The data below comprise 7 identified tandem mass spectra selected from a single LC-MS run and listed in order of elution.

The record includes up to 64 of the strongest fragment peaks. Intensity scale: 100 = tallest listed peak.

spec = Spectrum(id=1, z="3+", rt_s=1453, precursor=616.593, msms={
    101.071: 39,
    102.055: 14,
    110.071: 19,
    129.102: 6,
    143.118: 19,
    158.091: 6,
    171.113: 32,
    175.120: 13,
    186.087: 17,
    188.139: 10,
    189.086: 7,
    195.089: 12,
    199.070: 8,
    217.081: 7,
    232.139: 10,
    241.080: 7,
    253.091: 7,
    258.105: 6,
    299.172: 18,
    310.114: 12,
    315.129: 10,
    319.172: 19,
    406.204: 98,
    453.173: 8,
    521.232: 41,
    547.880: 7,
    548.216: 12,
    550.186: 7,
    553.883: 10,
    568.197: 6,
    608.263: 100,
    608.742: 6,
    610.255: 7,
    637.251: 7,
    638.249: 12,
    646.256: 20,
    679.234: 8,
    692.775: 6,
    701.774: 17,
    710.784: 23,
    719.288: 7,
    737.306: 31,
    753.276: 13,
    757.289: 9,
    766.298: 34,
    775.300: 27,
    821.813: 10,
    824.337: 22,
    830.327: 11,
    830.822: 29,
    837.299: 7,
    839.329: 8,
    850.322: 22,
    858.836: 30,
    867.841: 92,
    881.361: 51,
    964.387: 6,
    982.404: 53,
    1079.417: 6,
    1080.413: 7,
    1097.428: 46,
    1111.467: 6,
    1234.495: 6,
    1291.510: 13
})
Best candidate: LGQEEGHDTGSESDSSGR
Chance of being right: 0.99
Protein match: Surfactant protein C (Sftpc, P21841)
Position in protein: 155-172
Organism: Mus musculus
Order not fixed by the main ion series: none
Peak labels:
| m/z | ion |
|---|---|
| 175.12 | y1 |
| 232.14 | y2 |
| 319.17 | y3 |
| 406.20 | y4 |
| 521.23 | y5 |
| 608.26 | y6 |
| 737.31 | y7 |
| 824.34 | y8 |
| 881.36 | y9 |
| 982.40 | y10 |
| 1097.43 | y11 |
| 1234.50 | y12 |
| 1291.51 | y13 |
| 646.26 | y13++ |
| 710.78 | y14++ |
| 775.30 | y15++ |
| 839.33 | y16++ |
| 867.84 | y17++ |
| 171.11 | b2 |
| 299.17 | b3 |
| 1111.47 | b11 |
| 158.09 | y1-NH3 |
| 719.29 | y7-H2O |
| 964.39 | y10-H2O |
| 1079.42 | y11-H2O |
| 1080.41 | y11-NH3 |
| 608.74 | y12-H2O++ |
| 637.25 | y13-H2O++ |
| 701.77 | y14-H2O++ |
| 766.30 | y15-H2O++ |
| 830.33 | y16-H2O++ |
| 830.82 | y16-NH3++ |
| 858.84 | y17-H2O++ |
| 143.12 | a2 |
| 186.09 | internal-GQ |
| 189.09 | internal-DT-CO |
| 195.09 | internal-GH |
| 199.07 | internal-DT-H2O |
| 217.08 | internal-DT |
| 253.09 | internal-HD |
| 310.11 | internal-GHD |
| 315.13 | internal-GQE |
| 453.17 | internal-EEGH |
| 101.07 | Imm-Q |
| 102.06 | Imm-E |
| 110.07 | Imm-H |

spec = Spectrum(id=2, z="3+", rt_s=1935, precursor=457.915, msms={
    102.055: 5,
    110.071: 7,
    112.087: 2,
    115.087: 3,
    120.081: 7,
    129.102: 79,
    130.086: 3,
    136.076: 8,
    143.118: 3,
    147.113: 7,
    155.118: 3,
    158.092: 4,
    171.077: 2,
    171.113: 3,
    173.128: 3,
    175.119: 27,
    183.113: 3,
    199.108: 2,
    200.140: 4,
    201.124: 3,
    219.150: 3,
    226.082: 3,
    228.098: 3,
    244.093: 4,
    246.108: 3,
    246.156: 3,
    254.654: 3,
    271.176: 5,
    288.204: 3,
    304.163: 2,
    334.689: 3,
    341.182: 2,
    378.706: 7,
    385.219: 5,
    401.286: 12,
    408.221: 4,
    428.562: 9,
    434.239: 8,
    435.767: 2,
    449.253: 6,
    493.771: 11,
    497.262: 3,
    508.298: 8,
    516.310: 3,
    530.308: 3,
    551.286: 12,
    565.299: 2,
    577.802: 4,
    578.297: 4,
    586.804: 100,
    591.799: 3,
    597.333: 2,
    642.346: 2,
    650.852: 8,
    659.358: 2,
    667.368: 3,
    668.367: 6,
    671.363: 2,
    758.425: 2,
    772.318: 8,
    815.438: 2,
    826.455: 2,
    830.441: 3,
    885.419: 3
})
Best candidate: AKADRENADIIR
Chance of being right: 0.99
Protein match: ATPase family AAA domain-containing protein 3A (Atad3a, Q925I1)
Position in protein: 196-207
Organism: Mus musculus
Order not fixed by the main ion series: E6-A8
Peak labels:
| m/z | ion |
|---|---|
| 175.12 | y1 |
| 288.20 | y2 |
| 401.29 | y3 |
| 516.31 | y4 |
| 830.44 | y7 |
| 493.77 | y8++ |
| 551.29 | y9++ |
| 586.80 | y10++ |
| 650.85 | y11++ |
| 434.24 | y11+++ |
| 200.14 | b2 |
| 271.18 | b3 |
| 158.09 | y1-NH3 |
| 577.80 | y10-H2O++ |
| 578.30 | y10-NH3++ |
| 183.11 | b2-NH3 |
| 226.08 | internal-EN-H2O |
| 244.09 | internal-EN |
| 102.06 | Imm-E |
| 112.09 | Imm-R-NH3 |

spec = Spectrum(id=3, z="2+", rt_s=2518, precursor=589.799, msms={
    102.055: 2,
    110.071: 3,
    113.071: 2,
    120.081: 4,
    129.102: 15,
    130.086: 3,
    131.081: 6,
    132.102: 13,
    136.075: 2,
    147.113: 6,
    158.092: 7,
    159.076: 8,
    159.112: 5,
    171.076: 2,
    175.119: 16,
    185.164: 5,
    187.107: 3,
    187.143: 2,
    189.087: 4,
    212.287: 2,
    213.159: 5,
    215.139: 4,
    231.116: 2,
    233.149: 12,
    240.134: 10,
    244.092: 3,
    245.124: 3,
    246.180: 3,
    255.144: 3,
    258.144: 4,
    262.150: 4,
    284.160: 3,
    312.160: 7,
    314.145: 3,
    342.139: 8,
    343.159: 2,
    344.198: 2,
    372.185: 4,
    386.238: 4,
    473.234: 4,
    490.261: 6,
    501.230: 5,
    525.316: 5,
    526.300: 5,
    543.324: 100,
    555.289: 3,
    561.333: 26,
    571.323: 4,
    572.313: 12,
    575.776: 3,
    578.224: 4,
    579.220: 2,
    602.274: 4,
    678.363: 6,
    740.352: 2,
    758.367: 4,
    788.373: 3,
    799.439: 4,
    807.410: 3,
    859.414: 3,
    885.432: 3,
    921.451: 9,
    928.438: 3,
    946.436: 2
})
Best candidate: ASVNEKETSTL
Chance of being right: 0.99
Protein match: Chemerin-like receptor 1 (Cmklr1, P97468)
Position in protein: 361-371
Organism: Mus musculus
Order not fixed by the main ion series: A1-S2, K6-E7
Peak labels:
| m/z | ion |
|---|---|
| 132.10 | y1 |
| 233.15 | y2 |
| 678.36 | y6 |
| 807.41 | y7 |
| 921.45 | y8 |
| 159.08 | b2 |
| 258.14 | b3 |
| 372.19 | b4 |
| 501.23 | b5 |
| 758.37 | b7 |
| 859.41 | b8 |
| 215.14 | y2-H2O |
| 240.13 | b3-H2O |
| 740.35 | b7-H2O |
| 928.44 | b9-H2O |
| 131.08 | a2 |
| 473.23 | a5 |
| 343.16 | internal-VNE |
| 102.06 | Imm-E |

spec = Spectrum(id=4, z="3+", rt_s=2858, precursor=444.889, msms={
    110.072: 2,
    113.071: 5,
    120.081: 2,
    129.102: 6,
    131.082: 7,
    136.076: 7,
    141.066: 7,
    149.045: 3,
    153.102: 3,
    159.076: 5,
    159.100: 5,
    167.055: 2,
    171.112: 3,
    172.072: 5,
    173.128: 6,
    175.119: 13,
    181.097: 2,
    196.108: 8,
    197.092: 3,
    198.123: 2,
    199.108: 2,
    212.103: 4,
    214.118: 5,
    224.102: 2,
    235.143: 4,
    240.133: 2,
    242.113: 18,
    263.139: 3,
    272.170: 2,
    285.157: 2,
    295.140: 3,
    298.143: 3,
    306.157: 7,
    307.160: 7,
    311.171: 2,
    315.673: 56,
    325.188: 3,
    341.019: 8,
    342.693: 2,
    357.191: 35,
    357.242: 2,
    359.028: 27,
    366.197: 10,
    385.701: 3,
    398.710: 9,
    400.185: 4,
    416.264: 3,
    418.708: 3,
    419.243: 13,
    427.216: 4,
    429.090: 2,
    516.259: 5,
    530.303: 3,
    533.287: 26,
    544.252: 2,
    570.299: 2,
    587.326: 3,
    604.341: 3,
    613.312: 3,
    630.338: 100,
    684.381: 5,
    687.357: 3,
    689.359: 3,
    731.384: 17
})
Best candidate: YVEEQPGNLQR
Chance of being right: 0.90
Protein match: MICOS complex subunit Mic27 (Apool, Q78IK4)
Position in protein: 53-63
Organism: Mus musculus
Order not fixed by the main ion series: Y1-V2, E3-Q5, L9-Q10
Peak labels:
| m/z | ion |
|---|---|
| 175.12 | y1 |
| 416.26 | y3 |
| 530.30 | y4 |
| 587.33 | y5 |
| 684.38 | y6 |
| 342.69 | y6++ |
| 263.14 | b2 |
| 570.30 | y5-NH3 |
| 235.14 | a2 |
| 136.08 | Imm-Y |

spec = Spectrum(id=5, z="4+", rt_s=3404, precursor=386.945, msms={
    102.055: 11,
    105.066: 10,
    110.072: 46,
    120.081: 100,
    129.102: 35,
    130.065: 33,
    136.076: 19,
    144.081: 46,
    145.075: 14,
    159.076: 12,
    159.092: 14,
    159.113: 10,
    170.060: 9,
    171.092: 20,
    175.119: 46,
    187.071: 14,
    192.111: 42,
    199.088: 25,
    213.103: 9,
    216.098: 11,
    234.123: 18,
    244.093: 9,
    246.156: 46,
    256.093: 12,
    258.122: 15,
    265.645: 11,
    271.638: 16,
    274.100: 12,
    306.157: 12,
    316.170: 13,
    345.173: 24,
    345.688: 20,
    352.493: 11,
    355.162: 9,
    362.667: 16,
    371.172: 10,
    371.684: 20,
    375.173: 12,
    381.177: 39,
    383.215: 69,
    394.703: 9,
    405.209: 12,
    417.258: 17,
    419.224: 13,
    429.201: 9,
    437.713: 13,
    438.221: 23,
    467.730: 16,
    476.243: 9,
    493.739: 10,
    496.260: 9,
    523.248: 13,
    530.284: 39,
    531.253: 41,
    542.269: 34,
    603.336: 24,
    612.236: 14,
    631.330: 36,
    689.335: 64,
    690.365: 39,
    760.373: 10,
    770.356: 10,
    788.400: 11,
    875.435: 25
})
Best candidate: SKSYGANFSWNKR
Chance of being right: 0.99
Protein match: NADH dehydrogenase [ubiquinone] iron-sulfur protein 4, mitochondrial (Ndufs4, Q9CXZ1)
Position in protein: 157-169
Organism: Mus musculus
Order not fixed by the main ion series: S1-G5, N11-K12
Peak labels:
| m/z | ion |
|---|---|
| 175.12 | y1 |
| 417.26 | y3 |
| 603.34 | y4 |
| 690.37 | y5 |
| 345.69 | y5++ |
| 419.22 | y6++ |
| 476.24 | y7++ |
| 523.25 | b5 |
| 467.73 | y7-NH3++ |
| 120.08 | Imm-F |
| 136.08 | Imm-Y |
| 159.09 | Imm-W |

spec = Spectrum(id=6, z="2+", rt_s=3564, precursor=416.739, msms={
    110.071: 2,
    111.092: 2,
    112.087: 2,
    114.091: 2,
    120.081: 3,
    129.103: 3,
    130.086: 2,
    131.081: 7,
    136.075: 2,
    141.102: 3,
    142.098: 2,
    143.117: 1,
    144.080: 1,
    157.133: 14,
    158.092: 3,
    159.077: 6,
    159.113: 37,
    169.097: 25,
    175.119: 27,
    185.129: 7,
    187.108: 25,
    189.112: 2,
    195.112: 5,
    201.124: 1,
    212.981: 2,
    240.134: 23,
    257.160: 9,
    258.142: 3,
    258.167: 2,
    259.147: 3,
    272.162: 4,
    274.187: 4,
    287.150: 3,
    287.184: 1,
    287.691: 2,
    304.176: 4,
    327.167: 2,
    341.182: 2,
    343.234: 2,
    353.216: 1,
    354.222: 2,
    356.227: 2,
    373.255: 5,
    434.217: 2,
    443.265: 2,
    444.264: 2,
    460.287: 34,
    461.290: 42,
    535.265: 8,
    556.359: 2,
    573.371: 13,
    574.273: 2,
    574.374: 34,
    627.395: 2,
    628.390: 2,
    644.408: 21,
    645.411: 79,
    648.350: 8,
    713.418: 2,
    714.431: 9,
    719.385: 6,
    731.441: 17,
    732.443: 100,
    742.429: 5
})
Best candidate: LAITMQR
Chance of being right: 0.90
Order not fixed by the main ion series: M5-Q6
Peak labels:
| m/z | ion |
|---|---|
| 175.12 | y1 |
| 434.22 | y3 |
| 535.27 | y4 |
| 648.35 | y5 |
| 719.39 | y6 |
| 185.13 | b2 |
| 158.09 | y1-NH3 |
| 157.13 | a2 |
| 112.09 | Imm-R-NH3 |
Probable co-eluting peptide: VSALSVVR/2 at m/z 415.76, with b2 187.11, y2 274.19, y3 373.26, y4 460.29, y5 573.37, y6 644.41, y7 731.44

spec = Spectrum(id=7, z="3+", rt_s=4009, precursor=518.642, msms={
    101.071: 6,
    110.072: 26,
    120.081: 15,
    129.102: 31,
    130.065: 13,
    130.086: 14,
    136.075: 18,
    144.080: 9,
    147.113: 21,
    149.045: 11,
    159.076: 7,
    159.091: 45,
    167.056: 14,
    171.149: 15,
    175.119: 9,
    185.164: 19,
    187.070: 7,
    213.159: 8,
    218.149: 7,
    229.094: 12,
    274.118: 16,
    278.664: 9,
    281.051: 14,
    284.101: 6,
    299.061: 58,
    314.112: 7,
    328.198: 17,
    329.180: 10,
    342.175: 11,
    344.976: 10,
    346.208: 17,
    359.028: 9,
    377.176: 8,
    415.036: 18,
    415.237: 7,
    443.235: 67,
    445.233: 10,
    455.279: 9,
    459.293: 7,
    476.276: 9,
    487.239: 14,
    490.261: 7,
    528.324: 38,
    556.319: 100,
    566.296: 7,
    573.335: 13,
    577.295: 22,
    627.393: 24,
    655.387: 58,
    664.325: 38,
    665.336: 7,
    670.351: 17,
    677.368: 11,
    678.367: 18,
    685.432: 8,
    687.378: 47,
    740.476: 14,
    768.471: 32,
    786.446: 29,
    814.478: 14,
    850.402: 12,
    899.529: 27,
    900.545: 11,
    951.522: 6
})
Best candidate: RTGQIVLVNNIQAK
Chance of being right: 0.99
Protein match: Dehydrogenase/reductase SDR family member 7C (Dhrs7c, Q8CHS7)
Position in protein: 169-182
Organism: Mus musculus
Order not fixed by the main ion series: R1-Q4
Peak labels:
| m/z | ion |
|---|---|
| 147.11 | y1 |
| 218.15 | y2 |
| 346.21 | y3 |
| 459.29 | y4 |
| 573.34 | y5 |
| 687.38 | y6 |
| 786.45 | y7 |
| 899.53 | y8 |
| 443.24 | b4 |
| 556.32 | b5 |
| 278.66 | b5++ |
| 655.39 | b6 |
| 328.20 | b6++ |
| 768.47 | b7 |
| 129.10 | y1-H2O |
| 130.09 | y1-NH3 |
| 329.18 | y3-NH3 |
| 670.35 | y6-NH3 |
| 415.24 | a4 |
| 528.32 | a5 |
| 627.39 | a6 |
| 740.48 | a7 |
| 159.08 | internal-TG |
| 185.16 | internal-IV-CO |
| 213.16 | internal-IV |
| 229.09 | internal-NN |
| 342.18 | internal-NNI |
| 101.07 | Imm-Q |

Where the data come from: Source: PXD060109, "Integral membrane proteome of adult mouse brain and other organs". Species: Mus musculus. Sample conditions: genotype: wild type; material: heart; extract: integral membrane fraction (carbonate-extracted); time: adult. Enzymatic digestion was performed using trypsin.